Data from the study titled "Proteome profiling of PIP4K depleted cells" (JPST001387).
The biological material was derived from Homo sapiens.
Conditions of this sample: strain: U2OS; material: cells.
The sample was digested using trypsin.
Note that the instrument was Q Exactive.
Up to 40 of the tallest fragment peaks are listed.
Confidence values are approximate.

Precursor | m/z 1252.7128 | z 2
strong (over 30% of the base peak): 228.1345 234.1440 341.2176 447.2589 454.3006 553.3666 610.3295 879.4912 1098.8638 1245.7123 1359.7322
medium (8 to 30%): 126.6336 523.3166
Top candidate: GAVILVSSIAAYNPVVALGVYNVSK
Estimated confidence: high, 90%
Competing matches: -
Mods: none
Molecular formula: C116H190N28O33
Calculated monoisotopic mass: 2503.4050 Da
Intensity explained: 79%
Bonds covered: 9 of 24
Observed mass: 2503.411 Da
Residues the ladder does not order: G1-V3, S7-N13, P14-A17, L18-V20, N22-V23, S24-K25
Annotation: 341.2176 = b4 | 454.3006 = b5 | 553.3666 = b6 | 610.3295 = y5 | 1245.7123 = y12 | 228.1345 = b3 | 879.4912 = y8 | 447.2589 = y4 | 234.1440 = y2